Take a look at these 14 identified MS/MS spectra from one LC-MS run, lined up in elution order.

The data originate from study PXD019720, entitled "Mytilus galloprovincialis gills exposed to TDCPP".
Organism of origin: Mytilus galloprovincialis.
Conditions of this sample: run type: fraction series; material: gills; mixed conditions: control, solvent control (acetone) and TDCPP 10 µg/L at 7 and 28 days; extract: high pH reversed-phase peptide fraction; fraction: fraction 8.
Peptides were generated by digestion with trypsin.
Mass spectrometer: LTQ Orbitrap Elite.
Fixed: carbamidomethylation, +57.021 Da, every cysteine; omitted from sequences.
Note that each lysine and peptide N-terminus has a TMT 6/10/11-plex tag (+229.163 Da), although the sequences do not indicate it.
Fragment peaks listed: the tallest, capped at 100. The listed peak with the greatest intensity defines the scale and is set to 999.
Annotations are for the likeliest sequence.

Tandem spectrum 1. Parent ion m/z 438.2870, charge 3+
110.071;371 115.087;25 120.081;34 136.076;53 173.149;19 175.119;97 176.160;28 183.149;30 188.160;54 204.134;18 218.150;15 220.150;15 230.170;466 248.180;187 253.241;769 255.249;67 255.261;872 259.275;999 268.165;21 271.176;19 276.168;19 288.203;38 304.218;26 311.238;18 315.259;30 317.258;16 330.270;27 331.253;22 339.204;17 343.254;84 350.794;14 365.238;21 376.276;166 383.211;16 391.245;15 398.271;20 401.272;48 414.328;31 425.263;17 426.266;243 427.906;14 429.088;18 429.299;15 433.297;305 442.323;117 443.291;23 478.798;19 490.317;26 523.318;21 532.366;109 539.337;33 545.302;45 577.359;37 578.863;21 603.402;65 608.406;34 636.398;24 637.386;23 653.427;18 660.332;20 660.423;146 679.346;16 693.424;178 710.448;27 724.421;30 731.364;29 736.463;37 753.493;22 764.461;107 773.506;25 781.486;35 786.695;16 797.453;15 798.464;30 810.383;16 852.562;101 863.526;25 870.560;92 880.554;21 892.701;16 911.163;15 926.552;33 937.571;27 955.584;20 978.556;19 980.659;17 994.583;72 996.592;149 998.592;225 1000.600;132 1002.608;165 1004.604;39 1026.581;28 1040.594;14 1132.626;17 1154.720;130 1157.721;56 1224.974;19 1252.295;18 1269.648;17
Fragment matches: y1 +K = 376.276, y2 +G = 433.297, y3 +V = 532.366, y4 +A = 603.402, y5 +G = 660.423, y6 +L = 773.506, y7 +P = 870.560, b2 +GR = 443.291, b4 +PL = 653.427, b5 +G = 710.448, b6 +A = 781.486, b6²⁺ = 391.245, b7 +V = 880.554, b8 +G = 937.571, b2-NH3 = 426.266, b3-NH3 = 523.318, b4-NH3 = 636.398, b5-NH3 = 693.424, b6-NH3 = 764.461, b7-NH3 = 863.526, a6 = 753.493, a7 = 852.562, int PLG = 268.165, int PLGA = 339.204, intact tag = 230.170
Leading candidate: GRPLGAVGK
Chance of being right: 99%
Not ruled out: none found
Molecular formula: C53[13C]8H107N15[15N]2O14 | Share of listed intensity explained: 28% | Cleavages seen: 7 of 8

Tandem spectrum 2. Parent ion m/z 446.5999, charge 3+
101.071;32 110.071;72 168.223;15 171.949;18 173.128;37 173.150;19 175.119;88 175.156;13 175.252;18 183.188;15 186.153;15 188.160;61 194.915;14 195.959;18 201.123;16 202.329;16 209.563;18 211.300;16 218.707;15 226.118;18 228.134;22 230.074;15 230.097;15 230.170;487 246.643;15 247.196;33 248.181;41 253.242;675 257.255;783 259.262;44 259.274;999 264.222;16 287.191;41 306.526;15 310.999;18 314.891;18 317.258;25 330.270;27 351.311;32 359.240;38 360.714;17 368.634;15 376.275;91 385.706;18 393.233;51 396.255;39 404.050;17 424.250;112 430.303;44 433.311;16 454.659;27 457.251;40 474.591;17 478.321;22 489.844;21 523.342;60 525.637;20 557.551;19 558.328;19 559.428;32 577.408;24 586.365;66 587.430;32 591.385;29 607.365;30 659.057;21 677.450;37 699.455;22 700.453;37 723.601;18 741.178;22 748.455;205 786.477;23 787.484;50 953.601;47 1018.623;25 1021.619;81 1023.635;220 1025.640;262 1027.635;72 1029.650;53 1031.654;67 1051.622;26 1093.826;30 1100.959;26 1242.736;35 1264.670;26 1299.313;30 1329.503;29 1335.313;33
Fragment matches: y1 +R = 175.119, y3 +AL = 359.240, y5 +NL = 586.365, y6 +L = 699.455, y7 +S = 786.477, b1 +G = 287.191, b2 +H = 424.250, a2 = 396.255, Q immonium = 101.071, H immonium = 110.071, intact tag = 230.170
Leading candidate: GHQSLNLALR
Chance of being right: 90%
Not ruled out: none found
Molecular formula: C55[13C]4H101N18[15N]O16 | Share of listed intensity explained: 16% | Cleavages seen: 7 of 9

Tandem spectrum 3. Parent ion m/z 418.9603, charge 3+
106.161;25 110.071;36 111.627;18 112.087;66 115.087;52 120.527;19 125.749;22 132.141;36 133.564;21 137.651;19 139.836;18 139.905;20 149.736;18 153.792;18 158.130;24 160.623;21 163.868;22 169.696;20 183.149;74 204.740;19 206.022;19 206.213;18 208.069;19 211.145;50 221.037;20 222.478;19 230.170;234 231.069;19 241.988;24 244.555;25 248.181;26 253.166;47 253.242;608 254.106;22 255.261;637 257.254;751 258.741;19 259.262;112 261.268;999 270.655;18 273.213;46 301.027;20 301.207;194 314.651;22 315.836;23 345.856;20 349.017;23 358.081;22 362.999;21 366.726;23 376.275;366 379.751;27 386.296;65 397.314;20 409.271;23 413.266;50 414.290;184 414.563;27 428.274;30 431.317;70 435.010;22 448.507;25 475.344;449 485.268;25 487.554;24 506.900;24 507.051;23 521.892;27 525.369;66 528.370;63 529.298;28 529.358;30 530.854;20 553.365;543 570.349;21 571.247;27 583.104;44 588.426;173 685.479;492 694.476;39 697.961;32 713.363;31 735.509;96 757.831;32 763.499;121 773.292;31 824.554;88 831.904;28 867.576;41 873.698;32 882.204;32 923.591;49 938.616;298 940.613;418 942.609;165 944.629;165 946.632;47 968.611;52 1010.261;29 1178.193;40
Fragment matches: y1 +K = 376.275, y2 +V = 475.344, y3 +L = 588.426, y4 +P = 685.479, b1 +A = 301.207, b2 +I = 414.290, y5-NH3 = 824.554, b3-NH3 = 553.365, b5-NH3 = 763.499, a1 = 273.213, a2 = 386.296, R-NH3 immonium = 112.087, intact tag = 230.170
Leading candidate: AIRPLVK
Chance of being right: 98%
Not ruled out: none found
Molecular formula: C53[13C]8H109N13[15N]2O12 | Share of listed intensity explained: 32% | Cleavages seen: 6 of 6

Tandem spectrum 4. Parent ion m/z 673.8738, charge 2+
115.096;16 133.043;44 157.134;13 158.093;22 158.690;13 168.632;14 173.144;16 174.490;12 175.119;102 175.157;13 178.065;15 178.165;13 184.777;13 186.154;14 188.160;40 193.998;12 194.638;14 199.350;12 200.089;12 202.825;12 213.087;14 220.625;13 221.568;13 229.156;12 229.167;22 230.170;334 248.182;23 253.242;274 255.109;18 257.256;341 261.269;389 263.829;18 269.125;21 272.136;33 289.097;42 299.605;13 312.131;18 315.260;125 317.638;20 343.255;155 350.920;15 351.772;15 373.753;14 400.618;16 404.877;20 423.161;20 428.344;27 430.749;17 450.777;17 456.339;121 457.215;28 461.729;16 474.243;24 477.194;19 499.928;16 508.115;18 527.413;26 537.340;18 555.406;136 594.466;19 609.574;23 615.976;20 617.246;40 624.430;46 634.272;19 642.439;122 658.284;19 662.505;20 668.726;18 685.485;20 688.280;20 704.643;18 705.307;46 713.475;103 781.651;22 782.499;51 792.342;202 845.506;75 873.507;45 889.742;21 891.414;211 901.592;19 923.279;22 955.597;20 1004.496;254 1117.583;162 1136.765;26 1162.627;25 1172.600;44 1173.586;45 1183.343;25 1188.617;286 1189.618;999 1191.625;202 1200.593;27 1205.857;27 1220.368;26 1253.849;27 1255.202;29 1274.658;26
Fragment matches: y1 +R = 175.119, y4 +QGN = 474.243, y5 +C = 634.272, y5²⁺ = 317.638, y6 +A = 705.307, y7 +S = 792.342, y8 +V = 891.414, y9 +L = 1004.496, b1 +L = 343.255, b2 +L = 456.339, b3 +V = 555.406, b4 +S = 642.439, b5 +A = 713.475, b6 +C = 873.507, y1-NH3 = 158.093, y2-NH3 = 272.136, y4-NH3 = 457.215, y5-NH3 = 617.246, y6-NH3 = 688.280, b4-H2O = 624.430, a1 = 315.260, a2 = 428.344, a3 = 527.413, a5 = 685.485, C(cam) immonium = 133.043, intact tag = 230.170
Leading candidate: LLVSACQGNR
Chance of being right: 99%
Not ruled out: none found
Molecular formula: C53[13C]4H100N17[15N]O17S | Share of listed intensity explained: 36% | Cleavages seen: 7 of 9

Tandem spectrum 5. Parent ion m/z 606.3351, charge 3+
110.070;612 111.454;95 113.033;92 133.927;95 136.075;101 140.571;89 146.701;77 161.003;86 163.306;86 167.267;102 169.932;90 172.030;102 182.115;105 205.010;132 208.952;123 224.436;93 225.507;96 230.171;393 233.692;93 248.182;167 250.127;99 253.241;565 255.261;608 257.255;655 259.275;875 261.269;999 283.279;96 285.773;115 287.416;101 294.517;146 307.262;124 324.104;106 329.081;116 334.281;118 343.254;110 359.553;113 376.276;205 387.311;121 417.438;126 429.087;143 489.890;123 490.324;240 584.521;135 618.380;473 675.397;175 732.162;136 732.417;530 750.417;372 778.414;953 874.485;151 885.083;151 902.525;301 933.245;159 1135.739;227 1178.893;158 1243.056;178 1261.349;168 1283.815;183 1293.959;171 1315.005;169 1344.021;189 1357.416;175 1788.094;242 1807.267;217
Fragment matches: y1 +K = 376.276, y4 +GNQ = 675.397, y5 +G = 732.417, y7 +GL = 902.525, b1 +L = 343.254, b2 +F = 490.324, b3 +Q = 618.380, b4 +C = 778.414, a4 = 750.417, H immonium = 110.070, intact tag = 230.171
Leading candidate: LFQCHGLGGNQK
Chance of being right: 98%
Not ruled out: none found
Molecular formula: C74[13C]8H131N21[15N]2O21S | Share of listed intensity explained: 30% | Cleavages seen: 8 of 11

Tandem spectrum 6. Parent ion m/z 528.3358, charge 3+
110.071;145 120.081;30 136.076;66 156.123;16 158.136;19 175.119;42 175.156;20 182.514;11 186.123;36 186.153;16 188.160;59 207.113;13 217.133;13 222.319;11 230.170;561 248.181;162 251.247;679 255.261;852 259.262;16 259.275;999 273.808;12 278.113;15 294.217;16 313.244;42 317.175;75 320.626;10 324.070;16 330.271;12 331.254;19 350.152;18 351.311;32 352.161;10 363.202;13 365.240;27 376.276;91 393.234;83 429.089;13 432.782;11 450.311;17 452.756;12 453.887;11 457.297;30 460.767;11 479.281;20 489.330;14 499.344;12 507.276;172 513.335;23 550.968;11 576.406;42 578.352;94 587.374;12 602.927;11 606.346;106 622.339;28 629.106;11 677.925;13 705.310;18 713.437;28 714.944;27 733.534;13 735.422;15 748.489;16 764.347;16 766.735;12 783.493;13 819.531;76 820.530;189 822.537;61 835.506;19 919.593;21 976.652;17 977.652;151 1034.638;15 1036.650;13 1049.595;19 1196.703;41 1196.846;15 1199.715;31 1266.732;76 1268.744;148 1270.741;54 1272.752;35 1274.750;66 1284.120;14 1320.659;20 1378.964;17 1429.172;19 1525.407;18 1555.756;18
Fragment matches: y1 +K = 376.276, y2 +K = 733.534, y4 +PF = 977.652, y4²⁺ = 489.330, b1 +Y = 393.234, b2 +N = 507.276, b3 +V = 606.346, y6-NH3²⁺ = 587.374, a1 = 365.240, a2 = 479.281, a3 = 578.352, F immonium = 120.081, Y immonium = 136.076, intact tag = 230.170
Leading candidate: YNVPFKK
Chance of being right: 90%
Not ruled out: none found
Molecular formula: C68[13C]12H126N13[15N]3O16 | Share of listed intensity explained: 23% | Cleavages seen: 5 of 6

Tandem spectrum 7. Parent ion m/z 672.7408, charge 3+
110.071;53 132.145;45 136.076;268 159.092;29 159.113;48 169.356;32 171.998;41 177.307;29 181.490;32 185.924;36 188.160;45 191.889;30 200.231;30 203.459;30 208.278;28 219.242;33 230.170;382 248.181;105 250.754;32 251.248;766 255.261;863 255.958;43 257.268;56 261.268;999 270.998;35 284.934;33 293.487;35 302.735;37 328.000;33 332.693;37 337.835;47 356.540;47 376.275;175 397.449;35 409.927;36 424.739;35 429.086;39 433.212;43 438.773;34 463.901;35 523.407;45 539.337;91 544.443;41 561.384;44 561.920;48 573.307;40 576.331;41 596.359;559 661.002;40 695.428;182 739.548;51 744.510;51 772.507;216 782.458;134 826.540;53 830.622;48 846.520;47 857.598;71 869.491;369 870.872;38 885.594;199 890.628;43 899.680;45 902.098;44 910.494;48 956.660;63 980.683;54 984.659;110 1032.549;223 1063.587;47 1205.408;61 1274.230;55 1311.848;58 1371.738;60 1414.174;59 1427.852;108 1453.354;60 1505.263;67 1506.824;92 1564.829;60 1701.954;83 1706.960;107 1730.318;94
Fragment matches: y1 +K = 376.275, y2 +Y = 539.337, y3 +G = 596.359, y4 +V = 695.428, y5 +S = 782.458, y6 +S = 869.491, y7 +Y = 1032.549, b3 +KGQ = 772.507, b4 +L = 885.594, b5 +V = 984.659, a3 = 744.510, a4 = 857.598, a5 = 956.660, Y immonium = 136.076, intact tag = 230.170
Leading candidate: KGQLVYSSVGYK
Chance of being right: 99%
Not ruled out: none found
Molecular formula: C85[13C]12H157N18[15N]3O24 | Share of listed intensity explained: 35% | Cleavages seen: 9 of 11

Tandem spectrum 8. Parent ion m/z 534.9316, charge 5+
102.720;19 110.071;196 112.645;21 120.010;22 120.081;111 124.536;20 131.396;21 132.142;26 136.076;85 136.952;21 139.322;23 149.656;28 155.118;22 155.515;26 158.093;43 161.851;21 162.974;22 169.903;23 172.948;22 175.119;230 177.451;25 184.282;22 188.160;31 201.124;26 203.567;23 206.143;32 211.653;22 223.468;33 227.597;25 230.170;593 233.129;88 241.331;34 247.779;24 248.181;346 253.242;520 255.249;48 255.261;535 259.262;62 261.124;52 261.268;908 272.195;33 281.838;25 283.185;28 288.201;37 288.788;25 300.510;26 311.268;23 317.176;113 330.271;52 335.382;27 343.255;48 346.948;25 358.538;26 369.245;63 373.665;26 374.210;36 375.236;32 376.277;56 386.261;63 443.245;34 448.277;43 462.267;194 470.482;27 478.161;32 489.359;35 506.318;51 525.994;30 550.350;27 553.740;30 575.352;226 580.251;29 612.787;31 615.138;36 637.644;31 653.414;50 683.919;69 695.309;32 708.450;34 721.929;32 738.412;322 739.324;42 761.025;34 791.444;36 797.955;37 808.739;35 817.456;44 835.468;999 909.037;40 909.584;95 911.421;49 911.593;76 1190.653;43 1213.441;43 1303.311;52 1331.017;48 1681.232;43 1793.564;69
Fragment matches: y1 +R = 175.119, y3 +TV = 375.236, y4 +S = 462.267, y5 +I = 575.352, y6 +Y = 738.412, y7 +P = 835.468, y9²⁺ +IK = 653.414, y1-NH3 = 158.093, y7-H2O = 817.456, b3-NH3²⁺ = 283.185, b10-H2O²⁺ = 909.584, int PYI = 374.210, Y immonium = 136.076, intact tag = 230.170
Leading candidate: RPVKPDVDIKPYISTVR
Chance of being right: 90%
Not ruled out: none found
Molecular formula: C114[13C]12H211N28[15N]3O31 | Share of listed intensity explained: 35% | Cleavages seen: 7 of 16

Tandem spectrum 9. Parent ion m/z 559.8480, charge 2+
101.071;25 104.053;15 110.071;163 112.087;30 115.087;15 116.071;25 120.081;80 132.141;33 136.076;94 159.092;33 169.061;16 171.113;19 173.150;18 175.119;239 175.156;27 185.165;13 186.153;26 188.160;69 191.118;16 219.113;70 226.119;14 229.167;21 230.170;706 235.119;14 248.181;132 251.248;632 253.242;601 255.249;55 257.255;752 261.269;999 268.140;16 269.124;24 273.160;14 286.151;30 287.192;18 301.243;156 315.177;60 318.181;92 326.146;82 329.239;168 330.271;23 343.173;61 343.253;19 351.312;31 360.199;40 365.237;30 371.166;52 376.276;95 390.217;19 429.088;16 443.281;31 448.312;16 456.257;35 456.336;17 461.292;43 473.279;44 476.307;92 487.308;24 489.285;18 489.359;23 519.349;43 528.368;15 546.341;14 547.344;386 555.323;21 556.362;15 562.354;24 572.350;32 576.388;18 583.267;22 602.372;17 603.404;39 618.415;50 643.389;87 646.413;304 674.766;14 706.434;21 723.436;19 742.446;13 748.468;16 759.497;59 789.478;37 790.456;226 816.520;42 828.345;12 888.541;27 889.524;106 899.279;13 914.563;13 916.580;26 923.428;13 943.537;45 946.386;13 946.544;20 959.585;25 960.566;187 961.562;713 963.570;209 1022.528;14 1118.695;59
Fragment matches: y1 +R = 175.119, y3 +GQ = 360.199, y4 +I = 473.279, y5 +V = 572.350, y6 +A = 643.389, y7 +F = 790.456, b1 +V = 329.239, b2 +F = 476.307, b3 +A = 547.344, b4 +V = 646.413, b5 +I = 759.497, b6 +G = 816.520, y2-NH3 = 286.151, y3-NH3 = 343.173, y4-NH3 = 456.257, y5-NH3 = 555.323, a1 = 301.243, a2 = 448.312, a3 = 519.349, a4 = 618.415, precursor = 1118.695, int FAV = 318.181, Q immonium = 101.071, R-NH3 immonium = 112.087, F immonium = 120.081, intact tag = 230.170
Leading candidate: VFAVIGQR
Chance of being right: 99%
Not ruled out: none found
Molecular formula: C49[13C]4H88N13[15N]O12 | Share of listed intensity explained: 33% | Cleavages seen: 7 of 7

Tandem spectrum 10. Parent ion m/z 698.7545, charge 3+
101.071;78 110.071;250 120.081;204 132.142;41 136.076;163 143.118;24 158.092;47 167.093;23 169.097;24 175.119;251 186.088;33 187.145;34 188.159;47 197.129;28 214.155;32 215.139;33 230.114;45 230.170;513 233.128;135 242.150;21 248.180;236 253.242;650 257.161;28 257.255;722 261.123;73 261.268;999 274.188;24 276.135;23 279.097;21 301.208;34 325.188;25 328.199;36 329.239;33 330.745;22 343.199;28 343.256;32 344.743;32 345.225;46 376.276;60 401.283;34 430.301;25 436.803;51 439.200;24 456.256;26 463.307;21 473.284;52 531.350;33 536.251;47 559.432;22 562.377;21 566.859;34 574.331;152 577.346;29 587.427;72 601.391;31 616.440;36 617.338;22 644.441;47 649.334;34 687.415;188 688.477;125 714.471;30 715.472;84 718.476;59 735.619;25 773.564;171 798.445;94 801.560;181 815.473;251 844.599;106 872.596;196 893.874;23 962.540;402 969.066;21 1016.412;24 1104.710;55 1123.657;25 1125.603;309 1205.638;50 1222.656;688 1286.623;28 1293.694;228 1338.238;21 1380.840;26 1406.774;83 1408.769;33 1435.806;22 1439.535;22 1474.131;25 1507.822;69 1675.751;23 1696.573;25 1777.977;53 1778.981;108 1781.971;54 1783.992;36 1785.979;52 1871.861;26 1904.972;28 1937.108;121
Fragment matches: y1 +R = 175.119, y2 +V = 274.188, y3 +A = 345.225, y4 +Q = 473.284, y5 +T = 574.331, y6 +L = 687.415, y7 +Q = 815.473, y8 +F = 962.540, y9 +Y = 1125.603, y10 +P = 1222.656, y11 +A = 1293.694, y12 +L = 1406.774, y13 +T = 1507.822, b1 +K = 587.427, b2 +T = 688.477, b2²⁺ = 344.743, b3 +L = 801.560, b3²⁺ = 401.283, b4 +A = 872.596, b4²⁺ = 436.803, b6²⁺ +PY = 566.859, y1-NH3 = 158.092, y2-NH3 = 257.161, y3-NH3 = 328.199, y4-NH3 = 456.256, y7-NH3 = 798.445, y10-NH3 = 1205.638, a1 = 559.432, a3 = 773.564, a4 = 844.599, int AP = 169.097, int TL-CO = 187.145, int TL-H2O = 197.129, int QL-CO = 214.155, int TL = 215.139, int TQ = 230.114, int PY-CO = 233.128, int QL = 242.150, int PY = 261.123, int FQ = 276.135, int QLT-H2O = 325.188, int QLT = 343.199, int YFQ = 439.200, int PYFQ = 536.251, int PYFQL = 649.334, Q immonium = 101.071, F immonium = 120.081, Y immonium = 136.076, intact tag = 230.170
Leading candidate: KTLAPYFQLTQAVR
Chance of being right: 99%
Not ruled out: none found
Molecular formula: C92[13C]8H162N22[15N]2O24 | Share of listed intensity explained: 55% | Cleavages seen: 13 of 13

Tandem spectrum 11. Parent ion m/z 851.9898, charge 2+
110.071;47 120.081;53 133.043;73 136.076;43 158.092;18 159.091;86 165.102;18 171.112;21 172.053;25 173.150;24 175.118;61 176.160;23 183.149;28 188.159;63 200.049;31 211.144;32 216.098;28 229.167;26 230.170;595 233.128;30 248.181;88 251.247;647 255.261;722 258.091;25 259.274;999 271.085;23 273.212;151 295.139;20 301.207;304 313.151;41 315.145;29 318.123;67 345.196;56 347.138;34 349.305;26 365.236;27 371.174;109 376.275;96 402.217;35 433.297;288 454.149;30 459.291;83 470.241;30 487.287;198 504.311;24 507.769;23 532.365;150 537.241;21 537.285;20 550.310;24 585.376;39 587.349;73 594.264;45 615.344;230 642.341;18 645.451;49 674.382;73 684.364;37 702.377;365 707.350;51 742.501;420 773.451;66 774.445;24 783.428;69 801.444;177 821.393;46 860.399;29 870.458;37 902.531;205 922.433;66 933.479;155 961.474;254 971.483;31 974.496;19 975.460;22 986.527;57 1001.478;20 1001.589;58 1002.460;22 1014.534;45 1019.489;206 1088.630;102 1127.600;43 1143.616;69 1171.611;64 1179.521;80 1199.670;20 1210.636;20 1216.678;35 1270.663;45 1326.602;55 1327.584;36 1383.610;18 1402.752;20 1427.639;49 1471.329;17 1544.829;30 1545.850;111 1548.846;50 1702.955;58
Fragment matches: y1 +K = 376.275, y2 +G = 433.297, y3 +V = 532.365, y4 +L = 645.451, y5 +P = 742.501, y6 +C = 902.531, y8 +SV = 1088.630, b1 +A = 301.207, b2 +W = 487.287, b3 +Q = 615.344, b4 +S = 702.377, b5 +V = 801.444, b6 +C = 961.474, b8 +PL = 1171.611, y9-NH3 = 1199.670, b4-H2O = 684.364, b5-H2O = 783.428, a1 = 273.212, a2 = 459.291, a3 = 587.349, a4 = 674.382, a5 = 773.451, a6 = 933.479, a8 = 1143.616, int SVC = 347.138, int CPL = 371.174, int VCPL = 470.241, C(cam) immonium = 133.043, W immonium = 159.091, intact tag = 230.170
Leading candidate: AWQSVCPLVGK
Chance of being right: 99%
Not ruled out: none found
Molecular formula: C72[13C]8H129N17[15N]2O19S | Share of listed intensity explained: 48% | Cleavages seen: 10 of 10

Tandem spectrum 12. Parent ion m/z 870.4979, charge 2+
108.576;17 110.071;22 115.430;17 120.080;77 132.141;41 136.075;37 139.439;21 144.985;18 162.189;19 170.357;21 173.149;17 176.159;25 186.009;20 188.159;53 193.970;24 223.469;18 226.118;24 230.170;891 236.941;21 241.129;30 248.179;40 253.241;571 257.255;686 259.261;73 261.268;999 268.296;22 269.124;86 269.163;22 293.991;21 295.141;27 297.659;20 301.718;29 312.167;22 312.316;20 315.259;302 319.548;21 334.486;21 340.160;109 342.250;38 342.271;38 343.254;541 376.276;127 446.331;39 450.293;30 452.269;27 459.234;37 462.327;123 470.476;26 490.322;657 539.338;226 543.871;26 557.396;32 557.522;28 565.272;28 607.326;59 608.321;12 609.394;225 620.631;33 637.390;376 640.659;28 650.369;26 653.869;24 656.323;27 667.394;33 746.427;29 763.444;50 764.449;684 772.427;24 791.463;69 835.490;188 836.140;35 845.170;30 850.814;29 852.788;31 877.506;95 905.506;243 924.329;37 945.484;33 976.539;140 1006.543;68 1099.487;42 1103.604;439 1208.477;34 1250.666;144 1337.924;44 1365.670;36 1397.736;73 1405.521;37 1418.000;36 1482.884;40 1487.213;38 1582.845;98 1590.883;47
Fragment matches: y1 +K = 376.276, y2 +Y = 539.338, y3 +Q = 667.394, y4 +P = 764.449, y5 +A = 835.490, y7 +GN = 1006.543, y8 +P = 1103.604, y9 +F = 1250.666, y10 +F = 1397.736, b1 +I = 343.254, b2 +F = 490.322, b3 +F = 637.390, b5 +PG = 791.463, b6 +N = 905.506, b7 +A = 976.539, y3-NH3 = 650.369, a1 = 315.259, a2 = 462.327, a3 = 609.394, int PQ = 226.118, int PGN = 269.124, int PGNA = 340.160, int PGNAPQ = 565.272, F immonium = 120.080, Y immonium = 136.075, intact tag = 230.170
Leading candidate: IFFPGNAPQYK
Chance of being right: 99%
Not ruled out: none found
Molecular formula: C79[13C]8H128N16[15N]2O19 | Share of listed intensity explained: 58% | Cleavages seen: 10 of 10

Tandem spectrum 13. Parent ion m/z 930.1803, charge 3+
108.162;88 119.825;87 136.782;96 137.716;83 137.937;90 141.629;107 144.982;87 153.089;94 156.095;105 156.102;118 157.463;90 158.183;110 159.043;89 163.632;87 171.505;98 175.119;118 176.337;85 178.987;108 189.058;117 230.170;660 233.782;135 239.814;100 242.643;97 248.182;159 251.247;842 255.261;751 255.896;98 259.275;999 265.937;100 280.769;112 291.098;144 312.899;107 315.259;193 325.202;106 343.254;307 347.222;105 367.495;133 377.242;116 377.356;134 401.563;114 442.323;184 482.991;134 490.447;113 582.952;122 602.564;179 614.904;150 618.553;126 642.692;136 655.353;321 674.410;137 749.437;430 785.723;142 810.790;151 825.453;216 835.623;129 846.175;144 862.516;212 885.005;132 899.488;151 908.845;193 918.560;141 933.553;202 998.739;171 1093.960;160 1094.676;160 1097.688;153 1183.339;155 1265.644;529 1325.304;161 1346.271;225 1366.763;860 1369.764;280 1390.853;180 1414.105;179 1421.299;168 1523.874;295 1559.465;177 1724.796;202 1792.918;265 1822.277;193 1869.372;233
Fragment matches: y1 +R = 175.119, y7 = 655.353, y9 +GI = 825.453, y13 = 1523.874, b1 +L = 343.254, b2 +V = 442.323, b5 +SYG = 749.437, b6 +I = 862.516, b7 +A = 933.553, b10 +GCD = 1265.644, b4-H2O = 674.410, a1 = 315.259, intact tag = 230.170
Leading candidate: LVSYGIAGCDPKIMGIGPAPASR
Chance of being right: 90%
Not ruled out: none found
Molecular formula: C118[13C]8H208N30[15N]2O34S2 | Share of listed intensity explained: 24% | Cleavages seen: 9 of 22

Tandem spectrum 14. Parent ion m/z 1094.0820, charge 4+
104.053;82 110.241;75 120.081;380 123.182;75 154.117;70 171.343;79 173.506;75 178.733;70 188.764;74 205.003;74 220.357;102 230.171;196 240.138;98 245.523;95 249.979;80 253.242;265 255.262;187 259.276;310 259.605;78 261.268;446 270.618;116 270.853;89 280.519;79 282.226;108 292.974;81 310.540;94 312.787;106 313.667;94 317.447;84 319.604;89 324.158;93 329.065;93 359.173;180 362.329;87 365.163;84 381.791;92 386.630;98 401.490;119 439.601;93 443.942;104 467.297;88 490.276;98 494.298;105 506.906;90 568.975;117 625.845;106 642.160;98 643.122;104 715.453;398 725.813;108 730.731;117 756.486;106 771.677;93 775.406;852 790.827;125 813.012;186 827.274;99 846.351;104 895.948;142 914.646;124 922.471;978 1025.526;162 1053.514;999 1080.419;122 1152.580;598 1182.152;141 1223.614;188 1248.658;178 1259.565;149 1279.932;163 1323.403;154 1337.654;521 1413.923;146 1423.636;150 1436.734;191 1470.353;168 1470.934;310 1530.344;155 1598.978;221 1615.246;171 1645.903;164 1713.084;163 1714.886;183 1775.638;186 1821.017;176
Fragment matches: y4 = 715.453, y8 = 1413.923, y9 +G = 1470.934, y10 +Q = 1598.978, b5 = 775.406, b6 +F = 922.471, b7 +M = 1053.514, b8 +V = 1152.580, b9 +A = 1223.614, b10 +N = 1337.654, b11 +V = 1436.734, int PFN = 359.173, M immonium = 104.053, F immonium = 120.081, intact tag = 230.171
Leading candidate: SLTEDFMVANVPFNFYTTSHMLQGVLEKPLEK
Chance of being right: 90%
Not ruled out: none found
Molecular formula: C192[13C]12H317N42[15N]3O56S2 | Share of listed intensity explained: 42% | Cleavages seen: 11 of 31